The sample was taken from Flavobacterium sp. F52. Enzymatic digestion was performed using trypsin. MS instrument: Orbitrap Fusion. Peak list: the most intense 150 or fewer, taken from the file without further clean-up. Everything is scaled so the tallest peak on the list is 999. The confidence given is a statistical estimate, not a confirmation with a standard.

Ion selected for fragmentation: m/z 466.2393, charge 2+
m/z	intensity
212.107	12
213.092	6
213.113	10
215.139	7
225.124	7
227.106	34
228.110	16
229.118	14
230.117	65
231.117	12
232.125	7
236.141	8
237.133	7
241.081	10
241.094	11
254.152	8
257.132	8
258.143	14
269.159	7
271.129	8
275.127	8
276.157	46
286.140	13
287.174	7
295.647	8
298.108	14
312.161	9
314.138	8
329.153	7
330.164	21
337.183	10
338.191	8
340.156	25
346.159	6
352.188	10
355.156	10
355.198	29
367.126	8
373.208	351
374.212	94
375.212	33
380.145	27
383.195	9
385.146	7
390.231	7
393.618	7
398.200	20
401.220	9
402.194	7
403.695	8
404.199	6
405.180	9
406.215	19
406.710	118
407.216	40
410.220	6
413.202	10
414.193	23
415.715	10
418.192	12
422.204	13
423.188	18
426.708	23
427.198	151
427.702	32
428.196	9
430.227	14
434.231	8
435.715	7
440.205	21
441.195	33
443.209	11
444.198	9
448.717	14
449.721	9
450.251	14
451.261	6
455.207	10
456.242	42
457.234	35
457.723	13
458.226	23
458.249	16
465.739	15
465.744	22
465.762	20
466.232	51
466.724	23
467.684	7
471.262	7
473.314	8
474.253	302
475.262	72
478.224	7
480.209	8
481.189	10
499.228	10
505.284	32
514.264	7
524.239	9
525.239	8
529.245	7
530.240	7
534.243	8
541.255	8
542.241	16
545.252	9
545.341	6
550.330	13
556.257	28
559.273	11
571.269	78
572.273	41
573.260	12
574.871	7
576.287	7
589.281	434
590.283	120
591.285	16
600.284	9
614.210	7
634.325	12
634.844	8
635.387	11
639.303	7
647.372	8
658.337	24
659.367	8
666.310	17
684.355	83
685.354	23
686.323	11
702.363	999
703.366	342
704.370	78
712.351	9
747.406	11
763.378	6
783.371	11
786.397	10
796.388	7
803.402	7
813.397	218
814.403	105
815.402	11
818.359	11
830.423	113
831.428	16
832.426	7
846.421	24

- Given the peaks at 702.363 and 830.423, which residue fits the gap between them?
  With a residue mass of 128.059, glutamine (Q) matches the gap of 128.060.

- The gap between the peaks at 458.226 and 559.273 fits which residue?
  A gap of 101.047 fits threonine (T), residue mass 101.048.

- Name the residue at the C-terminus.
  Lysine, i.e. K.

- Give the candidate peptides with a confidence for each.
  #1 TQIDTPEK	0.99

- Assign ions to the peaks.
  {"702.363": "y6", "589.281": "y5", "373.208": "y3", "703.366": "y6+i", "474.253": "y4", "813.397": "y7-NH3", "590.283": "y5+i", "406.710": "y7-H2O^2", "830.423": "y7", "814.403": "y7-NH3+i", "374.212": "y3+i", "684.355": "y6-H2O", "704.370": "y6+2i", "571.269": "y5-H2O", "230.117": "b2", "276.157": "y2", "456.242": "y4-H2O", "572.273": "y5-H2O+i", "407.216": "y7-H2O^2+i", "457.234": "prec-H2O^2", "441.195": "b4-NH3", "375.212": "y3+2i", "355.198": "y3-H2O", "685.354": "y6-H2O+i", "458.226": "b4", "440.205": "b4-H2O", "330.164": "internal-IDT", "831.428": "y7+i", "591.285": "y5+2i", "542.241": "b5-NH3", "430.227": "a4", "229.118": "y4-NH3^2", "258.143": "y2-H2O", "457.723": "prec-NH3^2", "286.140": "y5-H2O^2", "815.402": "y7-NH3+2i", "559.273": "b5", "415.715": "y7^2", "541.255": "b5-H2O", "832.426": "y7+2i", "639.303": "b6-NH3"}

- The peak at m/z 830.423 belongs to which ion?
  The peak at m/z 830.423 is y7: the last 7 residues (QIDTPEK), charge 1+.

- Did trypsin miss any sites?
  None.

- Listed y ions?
  y2, y3, y4, y5, y6 and y7.